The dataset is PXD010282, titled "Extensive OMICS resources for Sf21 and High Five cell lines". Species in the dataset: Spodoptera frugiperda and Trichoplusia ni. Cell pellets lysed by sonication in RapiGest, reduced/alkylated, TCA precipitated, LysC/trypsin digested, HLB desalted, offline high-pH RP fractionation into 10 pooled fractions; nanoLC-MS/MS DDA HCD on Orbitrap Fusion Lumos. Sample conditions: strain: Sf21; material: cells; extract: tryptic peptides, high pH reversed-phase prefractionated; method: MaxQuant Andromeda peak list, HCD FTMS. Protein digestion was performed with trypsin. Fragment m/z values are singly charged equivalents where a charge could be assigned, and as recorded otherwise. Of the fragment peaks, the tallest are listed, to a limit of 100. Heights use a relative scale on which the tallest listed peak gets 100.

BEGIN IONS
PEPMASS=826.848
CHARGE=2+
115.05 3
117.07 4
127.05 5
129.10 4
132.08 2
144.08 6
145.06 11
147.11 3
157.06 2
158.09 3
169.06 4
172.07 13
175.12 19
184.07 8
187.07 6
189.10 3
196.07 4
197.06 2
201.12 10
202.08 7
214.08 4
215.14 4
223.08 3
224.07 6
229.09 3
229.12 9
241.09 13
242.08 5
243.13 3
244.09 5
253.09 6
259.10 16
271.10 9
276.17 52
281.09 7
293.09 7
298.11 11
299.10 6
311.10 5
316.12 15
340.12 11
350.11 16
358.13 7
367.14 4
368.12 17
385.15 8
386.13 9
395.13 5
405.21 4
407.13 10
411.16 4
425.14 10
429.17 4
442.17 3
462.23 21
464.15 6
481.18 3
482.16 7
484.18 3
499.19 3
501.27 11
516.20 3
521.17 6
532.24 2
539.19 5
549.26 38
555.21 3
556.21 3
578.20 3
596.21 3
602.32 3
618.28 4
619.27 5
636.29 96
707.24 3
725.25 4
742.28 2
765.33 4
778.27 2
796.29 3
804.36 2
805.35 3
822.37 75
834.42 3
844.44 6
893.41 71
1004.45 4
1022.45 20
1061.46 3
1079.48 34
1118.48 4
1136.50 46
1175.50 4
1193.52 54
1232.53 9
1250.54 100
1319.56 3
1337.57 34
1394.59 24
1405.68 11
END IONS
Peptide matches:
1. GSNGSGGGGEAWSSGETR | 99%
Molecular formula: C64H97N23O29 | Explained intensity: 77% | Precursor neutral mass: 1651.681 Da | Stretches of unproven order: G1-S2
Fragment annotation: int GG = 115.05, a2 = 117.07, b2-18 = 127.05, int NG-28 = 144.08, b2 = 145.06, y1-17 = 158.09, int GE-18 = 169.06, int NG = 172.07, y1 = 175.12, int SN-18 = 184.07, int GE = 187.07, int SN = 202.08, int GGGG = 229.09, b3-18 = 241.09, b3-17 = 242.08, int GGE = 244.09, b3 = 259.10, y2 = 276.17, b4-18 = 298.11, b4-17 = 299.10, b4 = 316.12, b5-18 = 385.15, b5-17 = 386.13, y3 = 405.21, b6-18 = 442.17, y4 = 462.23, b7-18 = 499.19, y5-17 = 532.24, y5 = 549.26, b8-18 = 556.21, y6-18 = 618.28, y6-17 = 619.27, y6 = 636.29, b10-18 = 742.28, y7-18 = 804.36, y7-17 = 805.35, y7 = 822.37, y8 = 893.41, y9-18 = 1004.45, y9 = 1022.45, y10-18 = 1061.46, y10 = 1079.48, y11-18 = 1118.48, y11 = 1136.50, y12-18 = 1175.50, y12 = 1193.52, y13-18 = 1232.53, y13 = 1250.54, y14-18 = 1319.56, y14 = 1337.57, y15 = 1394.59